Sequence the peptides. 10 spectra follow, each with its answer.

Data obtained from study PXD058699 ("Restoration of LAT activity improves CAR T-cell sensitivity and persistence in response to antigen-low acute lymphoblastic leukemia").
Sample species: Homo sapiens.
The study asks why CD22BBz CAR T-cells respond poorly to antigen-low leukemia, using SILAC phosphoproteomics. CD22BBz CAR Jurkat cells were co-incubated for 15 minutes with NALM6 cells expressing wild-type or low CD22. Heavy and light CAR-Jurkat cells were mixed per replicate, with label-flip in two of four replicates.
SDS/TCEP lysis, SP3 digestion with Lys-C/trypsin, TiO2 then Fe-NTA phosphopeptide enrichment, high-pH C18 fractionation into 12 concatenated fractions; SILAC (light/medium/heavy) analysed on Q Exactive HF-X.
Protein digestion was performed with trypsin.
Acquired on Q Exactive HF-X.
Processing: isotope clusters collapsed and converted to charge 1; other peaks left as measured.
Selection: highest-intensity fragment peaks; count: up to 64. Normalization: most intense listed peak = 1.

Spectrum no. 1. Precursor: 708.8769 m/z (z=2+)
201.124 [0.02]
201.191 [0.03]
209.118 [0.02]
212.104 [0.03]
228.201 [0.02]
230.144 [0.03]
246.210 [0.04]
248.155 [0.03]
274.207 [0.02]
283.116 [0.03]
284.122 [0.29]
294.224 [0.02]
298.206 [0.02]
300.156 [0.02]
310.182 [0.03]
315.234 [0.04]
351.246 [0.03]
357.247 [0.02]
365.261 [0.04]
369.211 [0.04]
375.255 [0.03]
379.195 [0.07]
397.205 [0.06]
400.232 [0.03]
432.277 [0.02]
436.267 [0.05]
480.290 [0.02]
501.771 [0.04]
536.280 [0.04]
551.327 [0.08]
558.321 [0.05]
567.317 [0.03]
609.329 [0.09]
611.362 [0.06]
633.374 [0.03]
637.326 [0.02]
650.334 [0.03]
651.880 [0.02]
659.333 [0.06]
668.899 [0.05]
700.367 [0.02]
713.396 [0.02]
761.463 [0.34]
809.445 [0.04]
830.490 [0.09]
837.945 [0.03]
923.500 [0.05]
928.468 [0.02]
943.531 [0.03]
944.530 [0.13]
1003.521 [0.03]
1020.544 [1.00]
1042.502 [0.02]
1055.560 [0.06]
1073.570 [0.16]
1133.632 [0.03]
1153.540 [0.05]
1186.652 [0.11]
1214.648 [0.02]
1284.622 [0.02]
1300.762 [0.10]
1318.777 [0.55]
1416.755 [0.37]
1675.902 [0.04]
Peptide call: K(+4.03)LENS(+79.97)PLGEALR(+6.02)
Assignment confidence: 0.99
Other contenders: none
PTMs: a SILAC label on K1, phosphorylation on S5 and a heavy SILAC label on R12; Monoisotopic mass: 1415.7419 Da; Intensity explained: 34%; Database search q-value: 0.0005
What each peak is:
1416.76: precursor
761.46: y7
1073.57: y10-98
944.53: y9-98
1186.65: y11-98
830.49: y8-98
551.33: y5
397.21: int. PLGE
558.32: b5-98
1153.54: y10-18
246.21: b2
365.26: y3
375.26: b3
228.20: b2-18
357.25: b3-18
1042.50: y9
300.16: int. LGE
1284.62: y11
294.22: y2
928.47: y8
700.37: precursor-17^2

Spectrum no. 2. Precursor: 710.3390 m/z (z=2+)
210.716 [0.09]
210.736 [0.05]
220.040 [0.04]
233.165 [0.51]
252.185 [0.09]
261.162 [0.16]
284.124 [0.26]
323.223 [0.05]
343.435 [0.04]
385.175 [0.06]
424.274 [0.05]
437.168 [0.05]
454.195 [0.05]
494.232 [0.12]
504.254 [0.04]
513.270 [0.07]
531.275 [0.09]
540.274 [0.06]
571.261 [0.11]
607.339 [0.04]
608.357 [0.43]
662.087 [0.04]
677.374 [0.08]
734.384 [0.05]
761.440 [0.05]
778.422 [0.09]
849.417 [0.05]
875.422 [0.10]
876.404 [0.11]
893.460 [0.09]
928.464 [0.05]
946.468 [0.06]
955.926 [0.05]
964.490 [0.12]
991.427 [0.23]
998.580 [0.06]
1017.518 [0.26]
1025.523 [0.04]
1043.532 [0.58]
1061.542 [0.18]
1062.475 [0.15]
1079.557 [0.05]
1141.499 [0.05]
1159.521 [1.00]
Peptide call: LFPADTS(+79.97)PSTATK(+4.03)
Assignment confidence: 0.90
Other contenders: LFPADT(+79.97)SPSTATK(+4.03) (0.05)
PTMs: phosphorylation on S7 and a SILAC label on K13; Monoisotopic mass: 1418.6632 Da; Intensity explained: 65%
What each peak is (first sequence):
1159.52: y11
233.17: a2
608.36: y6
284.12: int. PAD
991.43: y9
1061.54: y11-98
261.16: b2
1062.48: y10
964.49: y10-98
876.40: y8
571.26: y11-18^2
893.46: y9-98
531.28: y11-98^2
252.19: y2
778.42: y8-98
677.37: y7-98
385.18: int. PADT
323.22: y3
1141.50: y11-18
424.27: y4

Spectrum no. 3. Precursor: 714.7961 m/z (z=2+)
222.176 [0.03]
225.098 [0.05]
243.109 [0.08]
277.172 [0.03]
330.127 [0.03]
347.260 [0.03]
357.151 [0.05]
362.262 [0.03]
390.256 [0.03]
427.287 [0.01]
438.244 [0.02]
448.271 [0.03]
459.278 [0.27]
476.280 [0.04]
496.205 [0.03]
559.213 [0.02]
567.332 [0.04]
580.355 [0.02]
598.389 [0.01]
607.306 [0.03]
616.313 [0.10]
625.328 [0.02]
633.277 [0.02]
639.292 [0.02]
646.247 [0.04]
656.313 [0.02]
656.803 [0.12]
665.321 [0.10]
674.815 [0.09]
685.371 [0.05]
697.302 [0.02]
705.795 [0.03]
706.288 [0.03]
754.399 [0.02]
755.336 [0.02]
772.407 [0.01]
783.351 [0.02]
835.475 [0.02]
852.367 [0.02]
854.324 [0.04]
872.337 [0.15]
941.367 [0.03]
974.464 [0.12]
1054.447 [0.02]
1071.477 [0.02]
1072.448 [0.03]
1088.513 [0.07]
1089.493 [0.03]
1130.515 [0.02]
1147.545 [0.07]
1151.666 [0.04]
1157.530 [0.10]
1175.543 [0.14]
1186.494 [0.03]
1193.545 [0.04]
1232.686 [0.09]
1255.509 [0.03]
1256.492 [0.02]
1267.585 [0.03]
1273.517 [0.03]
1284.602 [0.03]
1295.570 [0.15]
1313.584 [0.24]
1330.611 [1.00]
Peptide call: R(+6.02)NIS(+79.97)PESSDNSH
Assignment confidence: 0.99
Other contenders: none
PTMs: a heavy SILAC label on R1 and phosphorylation on S4; Monoisotopic mass: 1427.5774 Da; Intensity explained: 34%; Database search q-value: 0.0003
What each peak is:
459.28: b4-98
872.34: y8
1175.54: b11-98
974.46: b9-98
243.11: y2
1088.51: b10-98
357.15: y3
225.10: y2-18
685.37: b6-98
646.25: y6
854.32: y8-18
1255.51: b11-18
706.29: precursor-17^2
390.26: b3
705.80: precursor-18^2
941.37: y9-98
1273.52: b11
277.17: b2
1072.45: b9
362.26: a3
1186.49: b10
783.35: b6
852.37: b7-18
559.21: y5
1256.49: b11-17
772.41: b7-98

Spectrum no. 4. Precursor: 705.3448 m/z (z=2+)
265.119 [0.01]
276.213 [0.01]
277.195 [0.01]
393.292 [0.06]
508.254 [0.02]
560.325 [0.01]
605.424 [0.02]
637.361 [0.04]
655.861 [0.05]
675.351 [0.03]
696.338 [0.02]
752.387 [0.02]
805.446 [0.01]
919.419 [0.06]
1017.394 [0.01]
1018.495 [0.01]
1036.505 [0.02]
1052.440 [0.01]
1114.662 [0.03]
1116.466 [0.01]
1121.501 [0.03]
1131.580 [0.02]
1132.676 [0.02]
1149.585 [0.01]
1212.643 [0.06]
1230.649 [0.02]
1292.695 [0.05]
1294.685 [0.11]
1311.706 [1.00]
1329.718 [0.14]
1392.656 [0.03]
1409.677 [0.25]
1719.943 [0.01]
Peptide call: R(+6.02)LS(+79.97)QSDEDVIR(+6.02)
Assignment confidence: 0.90
Other contenders: R(+6.02)LSQS(+79.97)DEDVIR(+6.02) (0.10)
PTMs: a heavy SILAC label on R1, phosphorylation on S3 and a heavy SILAC label on R11; Monoisotopic mass: 1408.6750 Da; Intensity explained: 27%
What each peak is (first sequence):
1409.68: precursor
919.42: b8-98
393.29: y3
637.36: y5
675.35: b6-98
1131.58: b10-98
696.34: precursor-18^2
1036.51: y9-98
752.39: y6
1018.50: b9-98
560.33: b5-98
276.21: b2
1017.39: b8
1149.59: y10-98
277.20: y2-17
1116.47: b9

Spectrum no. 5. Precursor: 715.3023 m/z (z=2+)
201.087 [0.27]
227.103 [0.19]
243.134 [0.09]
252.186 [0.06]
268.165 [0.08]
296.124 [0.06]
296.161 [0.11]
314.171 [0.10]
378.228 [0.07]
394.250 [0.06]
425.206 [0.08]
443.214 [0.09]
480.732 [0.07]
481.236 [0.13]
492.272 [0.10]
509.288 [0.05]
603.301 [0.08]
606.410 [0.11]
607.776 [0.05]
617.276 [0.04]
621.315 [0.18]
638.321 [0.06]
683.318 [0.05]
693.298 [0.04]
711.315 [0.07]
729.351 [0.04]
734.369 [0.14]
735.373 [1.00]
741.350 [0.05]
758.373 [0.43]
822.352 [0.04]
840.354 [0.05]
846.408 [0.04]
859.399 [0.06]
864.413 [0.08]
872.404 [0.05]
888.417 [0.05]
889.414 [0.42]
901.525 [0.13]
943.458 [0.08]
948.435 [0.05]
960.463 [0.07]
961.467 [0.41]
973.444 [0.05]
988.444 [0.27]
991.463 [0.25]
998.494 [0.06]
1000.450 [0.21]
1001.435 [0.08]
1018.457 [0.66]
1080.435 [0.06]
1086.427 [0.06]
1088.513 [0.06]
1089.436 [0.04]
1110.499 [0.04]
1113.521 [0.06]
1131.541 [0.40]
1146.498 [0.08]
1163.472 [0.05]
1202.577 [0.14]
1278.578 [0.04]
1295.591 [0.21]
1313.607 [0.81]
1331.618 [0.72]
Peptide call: EAIEMHENGS(+79.97)TK(+4.03)
Assignment confidence: 0.85
Other contenders: EAIEMHENGST(+79.97)K(+4.03) (0.10)
PTMs: phosphorylation on S10 and a SILAC label on K12; Monoisotopic mass: 1428.5894 Da; Intensity explained: 35%; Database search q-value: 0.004
What each peak is (first sequence):
1018.46: y9-98
758.37: y7-98
889.41: y8-98
1131.54: y10-98
201.09: b2
621.32: y6-98
1202.58: y11-98
296.16: b3-18
492.27: y5-98
314.17: b3
443.21: b4
425.21: b4-18
378.23: y4-98
711.32: b6
1080.44: b10-98
252.19: y2
683.32: a6
840.35: b7
822.35: b7-18
693.30: b6-18

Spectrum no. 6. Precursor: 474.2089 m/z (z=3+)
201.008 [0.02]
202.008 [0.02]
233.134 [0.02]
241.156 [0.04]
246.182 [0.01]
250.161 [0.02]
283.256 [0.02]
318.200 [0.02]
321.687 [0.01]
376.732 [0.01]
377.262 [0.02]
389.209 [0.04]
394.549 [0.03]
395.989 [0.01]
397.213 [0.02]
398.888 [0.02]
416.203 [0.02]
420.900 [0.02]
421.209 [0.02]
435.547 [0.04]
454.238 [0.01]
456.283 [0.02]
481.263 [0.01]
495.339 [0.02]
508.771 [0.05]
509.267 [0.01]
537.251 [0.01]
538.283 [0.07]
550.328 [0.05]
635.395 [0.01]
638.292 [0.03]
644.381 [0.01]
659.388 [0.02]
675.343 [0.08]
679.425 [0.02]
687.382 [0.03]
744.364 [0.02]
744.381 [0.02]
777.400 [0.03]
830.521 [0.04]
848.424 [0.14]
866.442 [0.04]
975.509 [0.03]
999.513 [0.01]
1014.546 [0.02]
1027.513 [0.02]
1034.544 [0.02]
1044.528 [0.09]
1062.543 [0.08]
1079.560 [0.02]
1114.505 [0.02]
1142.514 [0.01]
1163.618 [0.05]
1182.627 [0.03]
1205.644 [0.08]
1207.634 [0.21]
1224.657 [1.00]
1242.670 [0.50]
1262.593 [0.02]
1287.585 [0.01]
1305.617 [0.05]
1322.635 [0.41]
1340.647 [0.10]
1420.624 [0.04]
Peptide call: SR(+6.02)S(+79.97)R(+6.02)S(+79.97)HGYHR(+6.02)
Assignment confidence: 0.85
Other contenders: none
PTMs: a heavy SILAC label on R2, phosphorylation on S3, a heavy SILAC label on R4, phosphorylation on S5 and a heavy SILAC label on R10; Monoisotopic mass: 1419.6056 Da; Intensity explained: 9%
What each peak is:
675.34: y5
538.28: y4
1420.62: precursor
241.16: b4-98^2
744.36: y6-98
318.20: y2
250.16: b2
233.13: b2-17
1142.51: b9-98
481.26: y3
537.25: y8-98^2

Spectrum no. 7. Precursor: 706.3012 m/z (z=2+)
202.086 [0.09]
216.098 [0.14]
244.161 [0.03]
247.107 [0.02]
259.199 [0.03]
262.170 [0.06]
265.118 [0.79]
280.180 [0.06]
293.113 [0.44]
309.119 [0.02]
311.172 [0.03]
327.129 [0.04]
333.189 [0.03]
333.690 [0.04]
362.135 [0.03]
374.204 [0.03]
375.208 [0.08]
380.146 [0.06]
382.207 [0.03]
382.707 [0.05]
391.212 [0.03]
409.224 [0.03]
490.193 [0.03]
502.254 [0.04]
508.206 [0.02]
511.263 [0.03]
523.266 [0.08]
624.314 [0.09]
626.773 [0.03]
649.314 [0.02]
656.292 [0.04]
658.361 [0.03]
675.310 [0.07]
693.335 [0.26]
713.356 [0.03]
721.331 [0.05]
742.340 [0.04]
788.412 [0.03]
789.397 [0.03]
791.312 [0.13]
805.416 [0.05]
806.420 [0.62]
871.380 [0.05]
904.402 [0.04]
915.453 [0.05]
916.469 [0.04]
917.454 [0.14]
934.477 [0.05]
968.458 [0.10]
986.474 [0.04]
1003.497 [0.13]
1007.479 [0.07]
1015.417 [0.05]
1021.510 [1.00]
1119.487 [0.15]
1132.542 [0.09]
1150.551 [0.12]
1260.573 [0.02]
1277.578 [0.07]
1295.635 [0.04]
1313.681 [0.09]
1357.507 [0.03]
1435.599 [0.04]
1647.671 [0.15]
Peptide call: YESQLS(+79.97)TNEEK(+4.03)
Assignment confidence: 0.98
Other contenders: none
PTMs: phosphorylation on S6 and a SILAC label on K11; Monoisotopic mass: 1410.5854 Da; Intensity explained: 66%; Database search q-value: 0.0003
What each peak is:
1021.51: y9-98
265.12: a2
806.42: y7-98
293.11: b2
693.34: y6-98
1119.49: y9
216.10: int. SQ
791.31: y6
1150.55: y10-98
624.31: y5
523.27: y4
280.18: y2
380.15: b3
262.17: y2-18
934.48: y8-98
904.40: y7
391.21: y3-18
511.26: y9-98^2
362.14: b3-18
409.22: y3
490.19: b4-18
508.21: b4

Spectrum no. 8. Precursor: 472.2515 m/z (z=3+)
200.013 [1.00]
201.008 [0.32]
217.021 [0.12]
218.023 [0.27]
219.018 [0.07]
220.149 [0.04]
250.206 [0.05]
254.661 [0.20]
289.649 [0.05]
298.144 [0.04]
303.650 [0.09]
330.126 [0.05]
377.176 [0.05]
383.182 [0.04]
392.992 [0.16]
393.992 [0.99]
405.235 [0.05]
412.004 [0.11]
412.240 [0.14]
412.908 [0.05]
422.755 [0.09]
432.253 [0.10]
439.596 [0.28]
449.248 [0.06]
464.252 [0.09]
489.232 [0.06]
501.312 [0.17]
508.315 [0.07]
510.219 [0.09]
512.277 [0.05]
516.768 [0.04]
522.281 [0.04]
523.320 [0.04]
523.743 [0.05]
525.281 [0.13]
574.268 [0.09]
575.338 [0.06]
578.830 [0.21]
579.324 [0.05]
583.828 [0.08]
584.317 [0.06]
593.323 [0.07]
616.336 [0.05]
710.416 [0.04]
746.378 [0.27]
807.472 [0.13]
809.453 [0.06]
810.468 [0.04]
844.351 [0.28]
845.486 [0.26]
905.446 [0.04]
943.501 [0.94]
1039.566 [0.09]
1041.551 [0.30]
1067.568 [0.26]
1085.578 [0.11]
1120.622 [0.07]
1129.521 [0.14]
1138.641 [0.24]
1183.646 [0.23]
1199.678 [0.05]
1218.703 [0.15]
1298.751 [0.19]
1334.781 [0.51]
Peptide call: R(+6.02)NR(+6.02)S(+79.97)PHHSTVK(+4.03)
Assignment confidence: 0.85
Other contenders: none
PTMs: a heavy SILAC label on R1, a heavy SILAC label on R3, phosphorylation on S4 and a SILAC label on K11; Monoisotopic mass: 1413.7331 Da; Intensity explained: 13%; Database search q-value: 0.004
What each peak is:
439.60: precursor-98^3
1067.57: b9-98
254.66: b4-98^2
303.65: b4^2
574.27: b9-18^2
508.32: b4-98
809.45: y7
575.34: y5
489.23: b7^2
405.24: y7^2
523.74: b8-18^2
250.21: y2
220.15: b3^2
810.47: y7 isotope

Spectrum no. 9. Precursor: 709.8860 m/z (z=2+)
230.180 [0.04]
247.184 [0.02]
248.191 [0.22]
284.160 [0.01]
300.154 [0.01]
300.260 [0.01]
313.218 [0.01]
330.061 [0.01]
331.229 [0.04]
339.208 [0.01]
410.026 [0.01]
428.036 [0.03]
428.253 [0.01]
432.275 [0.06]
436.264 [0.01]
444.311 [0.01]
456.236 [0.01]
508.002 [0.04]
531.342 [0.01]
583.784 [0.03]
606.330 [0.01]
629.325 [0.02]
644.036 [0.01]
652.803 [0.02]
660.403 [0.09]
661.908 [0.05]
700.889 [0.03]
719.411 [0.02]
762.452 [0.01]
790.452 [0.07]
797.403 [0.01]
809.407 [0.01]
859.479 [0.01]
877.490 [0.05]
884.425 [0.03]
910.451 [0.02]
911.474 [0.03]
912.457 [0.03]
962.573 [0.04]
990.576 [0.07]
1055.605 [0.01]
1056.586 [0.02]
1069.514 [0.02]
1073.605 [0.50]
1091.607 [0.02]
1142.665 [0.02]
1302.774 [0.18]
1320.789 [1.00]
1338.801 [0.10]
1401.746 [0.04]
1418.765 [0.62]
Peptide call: R(+6.02)VTENLASLT(+79.97)PK(+4.03)
Assignment confidence: 0.99
Other contenders: none
PTMs: a heavy SILAC label on R1, phosphorylation on T10 and a SILAC label on K12; Monoisotopic mass: 1417.7575 Da; Intensity explained: 47%; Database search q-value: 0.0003
What each peak is:
1418.77: precursor
1073.61: b10-98
248.19: y2
790.45: b7
990.58: b9
877.49: b8
230.18: y2-18
331.23: y3-98
962.57: a9
700.89: precursor-18^2
719.41: b6
910.45: y8-17
629.33: y5
859.48: b8-18
444.31: y4-98
606.33: b5
531.34: y5-98
762.45: a7

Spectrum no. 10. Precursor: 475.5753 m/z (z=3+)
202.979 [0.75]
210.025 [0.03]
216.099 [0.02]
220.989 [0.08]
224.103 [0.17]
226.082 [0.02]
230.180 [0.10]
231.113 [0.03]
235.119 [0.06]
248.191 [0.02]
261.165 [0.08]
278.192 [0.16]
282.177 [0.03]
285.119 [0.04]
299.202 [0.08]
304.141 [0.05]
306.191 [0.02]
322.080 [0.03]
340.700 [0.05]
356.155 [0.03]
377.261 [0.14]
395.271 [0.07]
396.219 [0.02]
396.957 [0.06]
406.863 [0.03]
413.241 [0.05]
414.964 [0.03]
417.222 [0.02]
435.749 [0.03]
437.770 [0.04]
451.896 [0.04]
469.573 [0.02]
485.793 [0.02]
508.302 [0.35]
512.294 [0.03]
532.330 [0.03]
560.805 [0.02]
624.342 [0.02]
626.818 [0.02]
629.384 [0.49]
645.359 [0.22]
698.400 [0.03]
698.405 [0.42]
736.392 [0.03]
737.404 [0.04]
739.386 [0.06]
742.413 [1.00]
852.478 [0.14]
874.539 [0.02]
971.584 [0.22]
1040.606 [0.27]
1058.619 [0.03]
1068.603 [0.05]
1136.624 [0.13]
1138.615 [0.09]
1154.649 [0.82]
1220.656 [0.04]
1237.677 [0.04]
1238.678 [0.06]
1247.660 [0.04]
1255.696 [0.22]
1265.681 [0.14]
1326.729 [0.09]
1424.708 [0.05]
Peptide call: ATNS(+79.97)PK(+4.03)PHMVPR(+6.02)
Assignment confidence: 0.95
Other contenders: AT(+79.97)NSPK(+4.03)PHMVPR(+6.02) (0.05)
PTMs: phosphorylation on S4, a SILAC label on K6 and a heavy SILAC label on R12; Monoisotopic mass: 1423.7041 Da; Intensity explained: 51%; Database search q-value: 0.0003
What each peak is (first sequence):
742.41: y6
1154.65: y10-98
508.30: y4
1040.61: y9-98
1255.70: y11-98
971.58: y8
645.36: y5
278.19: y2
377.26: y3
230.18: int. PK(+4.03)
261.17: y2-17
235.12: int. PH
1424.71: precursor
451.90: y11^3
437.77: y7^2
356.16: b4-98
231.11: int. MV
469.57: precursor-18^3
626.82: y10^2
874.54: y7
216.10: int. TN